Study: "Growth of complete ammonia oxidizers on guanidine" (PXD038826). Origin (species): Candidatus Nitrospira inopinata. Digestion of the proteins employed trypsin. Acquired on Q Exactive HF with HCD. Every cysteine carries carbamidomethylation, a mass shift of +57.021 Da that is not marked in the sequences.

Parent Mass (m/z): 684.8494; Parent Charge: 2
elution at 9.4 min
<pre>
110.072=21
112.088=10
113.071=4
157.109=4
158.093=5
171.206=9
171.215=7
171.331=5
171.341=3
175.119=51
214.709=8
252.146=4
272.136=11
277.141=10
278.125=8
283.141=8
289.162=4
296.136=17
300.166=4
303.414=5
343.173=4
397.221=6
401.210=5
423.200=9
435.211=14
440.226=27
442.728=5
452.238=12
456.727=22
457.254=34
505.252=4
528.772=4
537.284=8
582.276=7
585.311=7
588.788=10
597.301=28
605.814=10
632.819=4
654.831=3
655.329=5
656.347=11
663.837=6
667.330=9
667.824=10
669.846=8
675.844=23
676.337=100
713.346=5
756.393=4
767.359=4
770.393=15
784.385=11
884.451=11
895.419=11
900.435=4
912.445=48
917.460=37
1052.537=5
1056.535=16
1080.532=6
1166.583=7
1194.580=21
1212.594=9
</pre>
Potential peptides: {"SAHRFNAQPANR": "99%"}
Mods: none
Mass error: +2.6 ppm
Cleavages seen: 10 of 11
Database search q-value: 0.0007
Protein's organism: Candidatus Nitrospira
Neutral mass: 1367.684 Da
Order not fixed by the main ion series: S1-A2
Marked peaks:
<pre>
110.072=21 imm H
112.088=10 imm R-NH3
113.071=4 ?
157.109=4 y1-H2O+
158.093=5 y1-NH3+
171.206=9 ?
171.215=7 ?
171.331=5 ?
171.341=3 ?
175.119=51 y1+
214.709=8 ?
252.146=4 ?
272.136=11 y2-NH3+
277.141=10 ?
278.125=8 b3-H2O+
283.141=8 int PAN
289.162=4 y2+
296.136=17 b3+
300.166=4 ?
303.414=5 ?
343.173=4 y3-NH3+
397.221=6 ?
401.210=5 ?
423.200=9 ?
435.211=14 b4-NH3+
440.226=27 y4-NH3+
442.728=5 ?
452.238=12 b4+
456.727=22 b8++
457.254=34 y4+
505.252=4 b9++
528.772=4 y9-NH3++
537.284=8 y9++
582.276=7 b5-NH3+
585.311=7 y5+
588.788=10 b11-H2O++
597.301=28 y10-NH3++
605.814=10 y10++
632.819=4 y11-NH3++
654.831=3 ?
655.329=5 ?
656.347=11 y6+
663.837=6 ?
667.330=9 ?
667.824=10 ?
669.846=8 ?
675.844=23 p-H2O++
676.337=100 p-NH3++
713.346=5 b6+
756.393=4 a7+
767.359=4 b7-NH3+
770.393=15 y7+
784.385=11 b7+
884.451=11 a8+
895.419=11 b8-NH3+
900.435=4 y8-NH3+
912.445=48 b8+
917.460=37 y8+
1052.537=5 a10+
1056.535=16 y9-NH3+
1080.532=6 b10+
1166.583=7 a11+
1194.580=21 b11+
1212.594=9 ?
</pre>